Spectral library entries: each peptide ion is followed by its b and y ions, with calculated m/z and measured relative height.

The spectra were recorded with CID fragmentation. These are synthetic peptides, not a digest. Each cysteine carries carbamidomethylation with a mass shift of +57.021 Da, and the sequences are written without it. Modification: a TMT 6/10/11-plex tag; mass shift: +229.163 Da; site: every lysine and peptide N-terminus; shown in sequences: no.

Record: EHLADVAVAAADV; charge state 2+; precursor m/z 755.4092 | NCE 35
696.87 | 100% b12^2 / 568.32 | 97% b9^2 / 603.84 | 81% b10^2 / 532.80 | 52% b8^2 / 483.27 | 28% b7^2 / 639.36 | 25% b11^2 / 1064.59 | 21% b8 / 965.53 | 10% b7 /
894.49 | 8% b6 / 447.75 | 7% b6^2 / 1135.63 | 7% b9 / 446.22 | 4% y5 / 545.29 | 3% y6 / 795.42 | 3% b5 / 375.19 | 2% y4 / 609.36 | 2% b3 /
616.33 | 2% y7 / 680.39 | 2% b4

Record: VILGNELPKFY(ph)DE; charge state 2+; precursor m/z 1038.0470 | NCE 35
964.52 | 100% b12^2 / 1107.50 | 56% y6 / 968.60 | 45% b7 / 855.51 | 38% b6 / 907.01 | 19% b11^2 / 555.41 | 18% b3 / 711.96 | 18% b9^2 / 1220.58 | 17% y7 /
785.49 | 16% b10^2 / 1520.69 | 16% y10 / 442.32 | 14% b2 / 1010.44 | 14% y5 / 1633.77 | 12% y11 / 726.47 | 11% b5 / 1746.86 | 10% y12 / 612.43 | 9% b4 /
329.24 | 8% b1 / 1422.91 | 6% b9 / 1463.67 | 4% y9 / 554.25 | 2% y6^2 / 817.39 | 2% y11^2 / 1065.65 | 2% b8 / 1349.62 | 2% y8 / 653.19 | 1% y4 /
732.34 | 1% y9^2 / 760.85 | 1% y10^2 / 1813.01 | 1% b11

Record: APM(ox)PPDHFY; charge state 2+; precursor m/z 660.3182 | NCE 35
496.25 | 100% b7^2 / 569.78 | 88% b8^2 / 545.30 | 26% b3 / 775.34 | 25% y6 / 854.43 | 19% b6 / 466.21 | 11% y3 / 1019.43 | 9% y8 / 301.21 | 8% b1 /
642.35 | 7% b4 / 991.49 | 7% b7 / 329.15 | 6% y2 / 678.29 | 2% y5 / 581.24 | 1% y4

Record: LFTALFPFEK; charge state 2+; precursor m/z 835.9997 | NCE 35
749.44 | 100% y4 / 922.56 | 62% b6 / 775.49 | 54% b5 / 896.51 | 45% y5 / 662.41 | 37% b4 / 1181.68 | 32% y8 / 1009.59 | 24% y6 / 490.32 | 23% b2 /
1080.63 | 19% y7 / 376.28 | 18% y1 / 343.25 | 17% b1 / 591.37 | 17% b3 / 1328.75 | 16% y9 / 1295.72 | 11% b9 / 505.32 | 7% y2 / 652.39 | 5% y3 /
1166.68 | 3% b8 / 1019.61 | 1% b7

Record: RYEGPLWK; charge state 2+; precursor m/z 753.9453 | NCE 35
829.51 | 100% y5 / 678.38 | 77% b3 / 675.44 | 29% y3 / 1121.62 | 29% y7 / 376.28 | 27% y1 / 562.36 | 24% y2 / 735.40 | 21% b4 / 1131.61 | 18% b7 /
386.27 | 15% b1 / 772.49 | 14% y4 / 549.33 | 11% b2 / 945.54 | 10% b6 / 958.56 | 8% y6 / 386.75 | 4% y4^2 / 566.31 | 4% b7^2 / 561.31 | 3% y7^2 /
473.27 | 2% b6^2 / 479.78 | 2% y6^2 / 832.45 | 2% b5

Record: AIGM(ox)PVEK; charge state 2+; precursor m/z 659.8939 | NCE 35
701.44 | 100% y4 / 376.28 | 44% y1 / 414.29 | 44% b2 / 301.21 | 42% b1 / 905.50 | 28% y6 / 471.31 | 26% b3 / 943.51 | 19% b7 / 505.32 | 18% y2 /
1018.58 | 14% y7 / 814.47 | 8% b6 / 848.47 | 7% y5 / 509.79 | 3% y7^2 / 351.22 | 2% y4^2 / 604.39 | 2% y3 / 715.40 | 1% b5

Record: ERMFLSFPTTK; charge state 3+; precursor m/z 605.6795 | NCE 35
675.42 | 100% y4 / 570.81 | 94% b7^2 / 578.37 | 42% y3 / 477.32 | 35% y2 / 497.27 | 35% b6^2 / 338.22 | 29% y4^2 / 376.28 | 29% y1 / 585.34 | 29% y8^2 /
515.31 | 23% b2 / 1140.61 | 23% b7 / 619.33 | 19% b8^2 / 822.49 | 16% y5 / 669.86 | 13% b9^2 / 720.38 | 13% b10^2 / 993.54 | 13% b6 / 728.91 | 10% y10^2 /
411.75 | 6% y5^2 / 453.76 | 6% b5^2 / 793.42 | 6% b4 / 909.52 | 6% y6 / 359.21 | 3% b1 / 397.22 | 3% b4^2 / 906.51 | 3% b5